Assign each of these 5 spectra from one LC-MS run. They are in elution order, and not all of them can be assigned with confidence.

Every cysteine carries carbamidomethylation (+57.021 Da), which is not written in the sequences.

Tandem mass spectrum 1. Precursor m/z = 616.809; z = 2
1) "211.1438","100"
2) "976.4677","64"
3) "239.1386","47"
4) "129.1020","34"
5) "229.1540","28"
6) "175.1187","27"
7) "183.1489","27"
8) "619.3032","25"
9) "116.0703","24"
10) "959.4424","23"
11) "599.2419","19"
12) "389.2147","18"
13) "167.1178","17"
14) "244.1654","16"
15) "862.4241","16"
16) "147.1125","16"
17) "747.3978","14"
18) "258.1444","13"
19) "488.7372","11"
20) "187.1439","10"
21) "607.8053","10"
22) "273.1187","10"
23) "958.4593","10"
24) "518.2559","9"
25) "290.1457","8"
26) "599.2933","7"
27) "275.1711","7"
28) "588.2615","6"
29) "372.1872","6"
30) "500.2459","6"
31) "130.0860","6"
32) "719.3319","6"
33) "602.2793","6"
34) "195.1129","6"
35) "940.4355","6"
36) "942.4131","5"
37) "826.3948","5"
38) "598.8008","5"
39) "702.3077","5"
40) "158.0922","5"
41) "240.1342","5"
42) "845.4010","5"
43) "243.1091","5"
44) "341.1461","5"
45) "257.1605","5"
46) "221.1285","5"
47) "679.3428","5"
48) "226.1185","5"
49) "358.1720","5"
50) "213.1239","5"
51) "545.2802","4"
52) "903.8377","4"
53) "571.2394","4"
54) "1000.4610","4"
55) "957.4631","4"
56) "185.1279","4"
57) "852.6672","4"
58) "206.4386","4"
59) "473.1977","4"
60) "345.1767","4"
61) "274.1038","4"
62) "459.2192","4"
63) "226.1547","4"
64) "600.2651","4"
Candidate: (ac)-TLNDKTENQK (99%)
Labelled peaks: 116.0703 = a1+ | 129.1020 = y1-H2O+ | 130.0860 = y1-NH3+ | 147.1125 = y1+ | 229.1540 = a2+ | 239.1386 = b2-H2O+ | 243.1091 = int NQ | 257.1605 = y2-H2O+ | 258.1444 = y2-NH3+ | 275.1711 = y2+ | 345.1767 = int DKT | 358.1720 = int NDK | 372.1872 = y3-NH3+ | 389.2147 = y3+ | 459.2192 = int NDKT | 473.1977 = int TENQ | 488.7372 = y8++ | 500.2459 = y4-H2O+ | 518.2559 = y4+ | 545.2802 = y9++ | 602.2793 = y5-NH3+ | 607.8053 = precursor-H2O++ | 619.3032 = y5+ | 747.3978 = y6+ | 826.3948 = b7-H2O+ | 845.4010 = y7-NH3+ | 862.4241 = y7+ | 940.4355 = b8-H2O+ | 959.4424 = y8-NH3+ | 976.4677 = y8+

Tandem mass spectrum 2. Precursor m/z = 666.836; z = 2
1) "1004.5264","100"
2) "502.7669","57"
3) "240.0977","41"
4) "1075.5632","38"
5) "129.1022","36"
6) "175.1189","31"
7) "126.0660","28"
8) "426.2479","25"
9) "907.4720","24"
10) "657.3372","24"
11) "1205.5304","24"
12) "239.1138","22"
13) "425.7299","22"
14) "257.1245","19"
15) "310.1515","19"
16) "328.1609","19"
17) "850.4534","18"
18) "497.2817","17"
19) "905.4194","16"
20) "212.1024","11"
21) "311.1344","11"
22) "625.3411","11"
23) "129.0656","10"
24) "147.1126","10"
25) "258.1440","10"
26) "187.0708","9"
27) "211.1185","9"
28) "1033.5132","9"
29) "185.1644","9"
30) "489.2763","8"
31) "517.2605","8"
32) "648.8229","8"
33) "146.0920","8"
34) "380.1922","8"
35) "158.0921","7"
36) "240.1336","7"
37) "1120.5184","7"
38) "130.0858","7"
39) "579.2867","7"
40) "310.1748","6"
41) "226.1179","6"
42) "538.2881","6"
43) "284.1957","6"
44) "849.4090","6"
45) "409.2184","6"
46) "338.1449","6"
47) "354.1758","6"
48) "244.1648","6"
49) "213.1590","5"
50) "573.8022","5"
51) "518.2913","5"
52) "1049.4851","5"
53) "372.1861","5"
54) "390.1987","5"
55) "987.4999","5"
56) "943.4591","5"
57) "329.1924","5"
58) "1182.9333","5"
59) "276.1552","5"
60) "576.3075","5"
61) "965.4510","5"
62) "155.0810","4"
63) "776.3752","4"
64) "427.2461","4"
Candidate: QQAPGPQQAPGPR picked at isotope +1 (90%)
Labelled peaks: 155.0810 = int PG | 158.0921 = y1-NH3+ | 175.1189 = y1+ | 226.1179 = int PQ | 239.1138 = b2-H2O+ | 240.0977 = b2-NH3+ | 257.1245 = b2+ | 310.1515 = b3-H2O+ | 311.1344 = b3-NH3+ | 328.1609 = b3+ | 329.1924 = y3+ | 354.1758 = int PQQ | 380.1922 = int PGPQ | 409.2184 = y4-NH3+ | 425.7299 = y8++ | 426.2479 = y4+ | 497.2817 = y5+ | 502.7669 = y10++ | 538.2881 = y11++ | 579.2867 = b6+ | 625.3411 = y6+ | 657.3372 = precursor-H2O++ | 850.4534 = y8+ | 907.4720 = y9+ | 987.4999 = y10-NH3+ | 1004.5264 = y10+ | 1075.5632 = y11+

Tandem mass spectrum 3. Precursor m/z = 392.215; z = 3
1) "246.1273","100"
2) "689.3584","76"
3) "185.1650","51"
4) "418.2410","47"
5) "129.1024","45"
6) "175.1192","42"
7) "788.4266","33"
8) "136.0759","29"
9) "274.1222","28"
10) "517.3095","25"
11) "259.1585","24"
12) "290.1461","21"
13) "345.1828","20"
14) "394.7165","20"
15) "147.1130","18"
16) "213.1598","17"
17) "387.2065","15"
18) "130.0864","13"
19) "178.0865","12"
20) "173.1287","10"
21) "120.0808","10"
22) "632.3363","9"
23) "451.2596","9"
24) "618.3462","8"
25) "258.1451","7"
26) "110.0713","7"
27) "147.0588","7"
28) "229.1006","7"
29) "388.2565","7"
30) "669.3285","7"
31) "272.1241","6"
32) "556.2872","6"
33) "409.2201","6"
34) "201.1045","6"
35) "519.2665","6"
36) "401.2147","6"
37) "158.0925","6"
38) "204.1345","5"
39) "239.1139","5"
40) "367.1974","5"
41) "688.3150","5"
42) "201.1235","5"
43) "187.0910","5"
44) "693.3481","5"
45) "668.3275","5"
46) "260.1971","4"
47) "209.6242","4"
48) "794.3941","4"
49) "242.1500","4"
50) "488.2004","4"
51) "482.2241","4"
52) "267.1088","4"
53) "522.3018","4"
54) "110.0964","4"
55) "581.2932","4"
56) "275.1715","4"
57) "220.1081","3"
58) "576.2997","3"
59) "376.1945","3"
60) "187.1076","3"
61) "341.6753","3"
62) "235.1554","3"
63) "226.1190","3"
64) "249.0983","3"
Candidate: (carb)-MVLVGDVKDR (99%)
Labelled peaks: 147.0588 = a1+ | 158.0925 = y1-NH3+ | 175.1192 = y1+ | 185.1650 = int VL-CO | 209.6242 = y3++ | 213.1598 = int VL | 246.1273 = a2+ | 259.1585 = y4++ | 272.1241 = int VGD | 274.1222 = b2+ | 290.1461 = y2+ | 345.1828 = y6++ | 387.2065 = b3+ | 394.7165 = y7++ | 401.2147 = y3-NH3+ | 418.2410 = y3+ | 451.2596 = y8++ | 517.3095 = y4+ | 632.3363 = y5+ | 689.3584 = y6+ | 788.4266 = y7+

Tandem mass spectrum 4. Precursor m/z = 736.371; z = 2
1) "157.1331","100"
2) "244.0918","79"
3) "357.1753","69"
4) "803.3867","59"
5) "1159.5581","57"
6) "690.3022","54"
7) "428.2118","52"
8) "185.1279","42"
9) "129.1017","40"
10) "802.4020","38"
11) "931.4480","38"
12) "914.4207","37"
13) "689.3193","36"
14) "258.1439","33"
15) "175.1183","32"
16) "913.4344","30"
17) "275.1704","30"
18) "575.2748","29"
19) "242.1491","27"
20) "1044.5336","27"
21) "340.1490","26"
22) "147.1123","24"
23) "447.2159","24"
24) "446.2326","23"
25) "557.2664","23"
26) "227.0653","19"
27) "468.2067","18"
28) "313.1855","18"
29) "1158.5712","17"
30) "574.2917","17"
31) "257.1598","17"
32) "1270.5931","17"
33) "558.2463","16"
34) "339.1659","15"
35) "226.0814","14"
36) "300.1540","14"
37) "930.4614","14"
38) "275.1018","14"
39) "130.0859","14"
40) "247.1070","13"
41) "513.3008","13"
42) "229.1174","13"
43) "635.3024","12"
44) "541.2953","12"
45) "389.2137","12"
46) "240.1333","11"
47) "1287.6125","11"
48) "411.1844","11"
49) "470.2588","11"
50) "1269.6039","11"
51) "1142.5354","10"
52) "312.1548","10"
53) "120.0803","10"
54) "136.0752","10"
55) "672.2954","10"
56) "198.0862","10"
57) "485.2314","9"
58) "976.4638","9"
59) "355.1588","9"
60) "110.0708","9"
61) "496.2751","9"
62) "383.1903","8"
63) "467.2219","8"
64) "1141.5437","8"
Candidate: ALQDLQLDQ(deam)GNQK (45%); ALQDLQLDQGN(deam)QK (40%); ALQDLQ(deam)LDQGNQK (10%)
Localization is not certain.
Labelled peaks (first sequence): 129.1017 = y1-H2O+ | 130.0859 = y1-NH3+ | 147.1123 = y1+ | 157.1331 = a2+ | 185.1279 = b2+ | 229.1174 = int DL | 242.1491 = int LQ | 244.0918 = int QD | 257.1598 = y2-H2O+ | 258.1439 = y2-NH3+ | 275.1704 = y2+ | 313.1855 = b3+ | 357.1753 = int LQD | 389.2137 = y3+ | 411.1844 = b4-NH3+ | 428.2118 = b4+ | 446.2326 = y4+ | 470.2588 = int LQDL | 485.2314 = int QDLQ | 513.3008 = a5+ | 541.2953 = b5+ | 558.2463 = y5-NH3+ | 575.2748 = y5+ | 635.3024 = y11-H2O++ | 672.2954 = y6-H2O+ | 690.3022 = y6+ | 803.3867 = y7+ | 913.4344 = y8-H2O+ | 914.4207 = y8-NH3+ | 931.4480 = y8+ | 1044.5336 = y9+ | 1141.5437 = y10-H2O+ | 1142.5354 = y10-NH3+ | 1159.5581 = y10+ | 1269.6039 = y11-H2O+ | 1270.5931 = y11-NH3+ | 1287.6125 = y11+

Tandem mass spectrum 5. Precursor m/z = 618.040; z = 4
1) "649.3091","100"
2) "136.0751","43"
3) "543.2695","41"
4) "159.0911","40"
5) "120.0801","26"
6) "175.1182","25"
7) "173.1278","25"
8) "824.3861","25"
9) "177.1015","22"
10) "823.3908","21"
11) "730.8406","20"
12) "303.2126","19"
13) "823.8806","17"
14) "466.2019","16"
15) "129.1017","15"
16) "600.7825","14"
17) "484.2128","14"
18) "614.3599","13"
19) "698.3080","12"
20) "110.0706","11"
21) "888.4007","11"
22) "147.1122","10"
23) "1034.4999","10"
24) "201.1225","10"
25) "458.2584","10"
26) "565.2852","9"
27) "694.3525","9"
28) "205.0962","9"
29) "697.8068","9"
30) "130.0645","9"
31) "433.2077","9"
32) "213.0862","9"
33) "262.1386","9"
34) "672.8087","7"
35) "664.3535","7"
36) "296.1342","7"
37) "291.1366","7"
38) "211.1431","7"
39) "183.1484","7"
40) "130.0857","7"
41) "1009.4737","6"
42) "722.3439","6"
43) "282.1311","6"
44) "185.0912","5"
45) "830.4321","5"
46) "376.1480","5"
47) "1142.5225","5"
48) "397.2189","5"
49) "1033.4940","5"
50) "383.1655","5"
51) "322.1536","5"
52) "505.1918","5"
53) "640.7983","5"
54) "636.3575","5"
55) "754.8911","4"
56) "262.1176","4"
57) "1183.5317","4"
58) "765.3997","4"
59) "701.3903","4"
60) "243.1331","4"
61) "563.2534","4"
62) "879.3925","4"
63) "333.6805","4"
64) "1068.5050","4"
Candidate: ASHSTPIEWYPDYEVEAYRR (99%)
Labelled peaks: 110.0706 = Imm-H | 136.0751 = Imm-Y | 159.0911 = Imm-W | 175.1182 = y1+ | 183.1484 = int PI-CO | 185.0912 = int PD-CO | 211.1431 = int PI | 213.0862 = int PD | 243.1331 = int IE | 282.1311 = b6-H2O++ | 291.1366 = b6++ | 296.1342 = b3+ | 376.1480 = int YPD | 383.1655 = b4+ | 397.2189 = y6++ | 433.2077 = y10+++ | 466.2019 = b5-H2O+ | 484.2128 = b5+ | 505.1918 = int PDYE | 543.2695 = y8++ | 563.2534 = b6-H2O+ | 600.7825 = y9++ | 640.7983 = y10-NH3++ | 649.3091 = y10++ | 694.3525 = b7+ | 730.8406 = y11++ | 823.3908 = b8+ | 823.8806 = y12++ | 824.3861 = y12++ 13C | 879.3925 = b15-H2O++ | 888.4007 = b15++ | 1009.4737 = b9+ | 1068.5050 = y8-NH3+ | 1183.5317 = y9-NH3+

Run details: Origin (species): Homo sapiens. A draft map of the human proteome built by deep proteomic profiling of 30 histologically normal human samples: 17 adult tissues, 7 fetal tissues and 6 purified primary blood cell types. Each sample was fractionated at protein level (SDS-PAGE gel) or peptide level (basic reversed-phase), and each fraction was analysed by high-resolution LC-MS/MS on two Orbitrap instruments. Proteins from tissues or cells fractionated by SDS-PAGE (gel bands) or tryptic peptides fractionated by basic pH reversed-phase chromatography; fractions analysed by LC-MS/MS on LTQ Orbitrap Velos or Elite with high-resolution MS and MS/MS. Sample details: clinical group: histologically normal; time: adult; material: ovary; extract: SDS-PAGE gel protein fractionation; method: gel fractionation, LTQ Orbitrap Elite; fraction: 18. Peptides were produced with trypsin as the protease. The technique used to fragment the peptides was HCD.